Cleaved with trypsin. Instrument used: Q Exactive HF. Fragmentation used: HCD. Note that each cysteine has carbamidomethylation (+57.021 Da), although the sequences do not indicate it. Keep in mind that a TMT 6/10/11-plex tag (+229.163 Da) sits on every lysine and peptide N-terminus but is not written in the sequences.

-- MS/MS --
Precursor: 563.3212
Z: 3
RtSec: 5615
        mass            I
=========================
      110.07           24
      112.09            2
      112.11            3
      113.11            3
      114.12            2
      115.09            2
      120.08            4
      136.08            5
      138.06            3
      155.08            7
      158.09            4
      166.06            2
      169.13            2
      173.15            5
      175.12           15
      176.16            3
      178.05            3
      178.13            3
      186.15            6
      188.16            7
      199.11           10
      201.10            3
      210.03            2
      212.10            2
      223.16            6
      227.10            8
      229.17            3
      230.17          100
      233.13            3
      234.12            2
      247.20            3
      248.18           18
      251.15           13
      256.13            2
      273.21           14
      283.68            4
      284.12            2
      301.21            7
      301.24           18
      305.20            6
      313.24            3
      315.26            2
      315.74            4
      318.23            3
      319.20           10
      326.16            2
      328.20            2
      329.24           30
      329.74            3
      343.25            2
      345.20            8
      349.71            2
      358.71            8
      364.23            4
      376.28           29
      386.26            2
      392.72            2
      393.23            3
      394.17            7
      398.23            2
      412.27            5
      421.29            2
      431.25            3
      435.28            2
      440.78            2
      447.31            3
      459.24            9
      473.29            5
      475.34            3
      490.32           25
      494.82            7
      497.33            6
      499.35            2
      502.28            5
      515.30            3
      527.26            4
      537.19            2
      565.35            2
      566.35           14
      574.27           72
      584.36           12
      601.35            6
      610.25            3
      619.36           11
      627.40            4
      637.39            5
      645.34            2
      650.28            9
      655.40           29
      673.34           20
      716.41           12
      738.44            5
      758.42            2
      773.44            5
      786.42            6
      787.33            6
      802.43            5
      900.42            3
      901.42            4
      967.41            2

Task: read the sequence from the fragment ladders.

Precursor m/z = 563.3212, charge = 3+, neutral mass = 1686.942 Da.

From the C-terminus, the y series, with water plus one proton (19.018) as its origin:
y1 376.28: +357.26 = K(+229.16)
y2 490.32: +114.04 = N
y3 619.36: +129.04 = E
y4 716.41: +97.05 = P
y5 773.44: +57.03 = G
From the last y ion up to MH+: 914.51 = a gap, not read here

b series read N-terminus first; origin at a proton (1.007):
b1 329.24: +328.23 = V with the terminal +229.16
b3 497.33: +168.09 = tentatively A + P, order unknown
b4 584.36: +87.03 = S
b5 655.40: +71.04 = A
b6 802.43: +147.03 = M(+15.99)

From b 802.43, y 773.44 and the neutral mass: 113.09 = L/I

Result: V{168.09}SAM[+15.9949]LGPENK, incomplete where a mass is shown. Any L could be I.

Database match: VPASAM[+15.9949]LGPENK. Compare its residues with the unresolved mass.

Gap 168.09 -> PA (168.090)
The peptide's calculated mass is 1686.938 Da.

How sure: 99%
What each peak is:
- whole tag, 230.17
- int. PAS, 256.13
- int. GPE, 284.12
- a1, 301.24
- b1, 329.24
- y4-18^2, 349.71
- y4^2, 358.71
- y1, 376.28
- y2-17, 473.29
- y2, 490.32
- b3, 497.33
- b4-18, 566.35
- b4, 584.36
- y3-18, 601.35
- y3, 619.36
- a5, 627.40
- b5-18, 637.39
- b5, 655.40
- y4, 716.41
- b6-64, 738.44
- y5, 773.44
- b6, 802.43